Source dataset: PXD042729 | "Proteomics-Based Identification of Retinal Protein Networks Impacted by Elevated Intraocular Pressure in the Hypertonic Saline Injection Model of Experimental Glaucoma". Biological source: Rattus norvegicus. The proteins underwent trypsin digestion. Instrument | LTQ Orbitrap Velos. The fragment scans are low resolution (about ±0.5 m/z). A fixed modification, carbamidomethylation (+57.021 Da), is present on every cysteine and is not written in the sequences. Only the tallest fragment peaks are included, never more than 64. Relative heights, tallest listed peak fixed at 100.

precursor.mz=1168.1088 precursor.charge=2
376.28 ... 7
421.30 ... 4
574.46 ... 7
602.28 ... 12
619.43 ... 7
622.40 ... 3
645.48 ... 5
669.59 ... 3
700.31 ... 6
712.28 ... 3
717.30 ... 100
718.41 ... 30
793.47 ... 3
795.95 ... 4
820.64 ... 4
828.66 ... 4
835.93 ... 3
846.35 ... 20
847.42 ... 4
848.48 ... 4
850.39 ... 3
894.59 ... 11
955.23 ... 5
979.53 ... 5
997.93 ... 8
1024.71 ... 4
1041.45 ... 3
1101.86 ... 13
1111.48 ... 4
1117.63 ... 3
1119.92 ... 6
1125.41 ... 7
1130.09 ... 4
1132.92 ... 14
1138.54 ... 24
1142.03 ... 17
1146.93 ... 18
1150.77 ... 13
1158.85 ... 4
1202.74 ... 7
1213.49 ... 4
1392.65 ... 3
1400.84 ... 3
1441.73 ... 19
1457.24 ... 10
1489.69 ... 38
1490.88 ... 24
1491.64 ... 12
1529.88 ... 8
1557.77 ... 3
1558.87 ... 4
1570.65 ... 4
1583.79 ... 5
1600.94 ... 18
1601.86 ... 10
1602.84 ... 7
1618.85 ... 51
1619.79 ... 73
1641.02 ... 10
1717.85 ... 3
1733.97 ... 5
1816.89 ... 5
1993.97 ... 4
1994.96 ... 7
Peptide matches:
#1 ANRPYDEPKLQEYTQTILR: highly likely
Modifications: none | Elemental formula: C103H163N29O33 | Calculated monoisotopic mass: 2334.1968 Da | Error: +2.7 ppm | Explained intensity: 50% | Backbone bonds with an ion: 7 of 18 | Taxon: Rattus norvegicus | Observed mass: 2334.203 Da
Fragment matches: 421.30: b4-H2O, 602.28: b5, 700.31: b6-NH3, 717.30: b6, 718.41: b6 13C, 846.35: b7, 847.42: b7 13C, 894.59: y7, 1132.92: y18 2+, 1392.65: y11, 1441.73: b12, 1489.69: y12, 1490.88: y12 13C, 1600.94: y13-H2O, 1618.85: y13, 1733.97: y14, 1816.89: b15-NH3, 1993.97: y16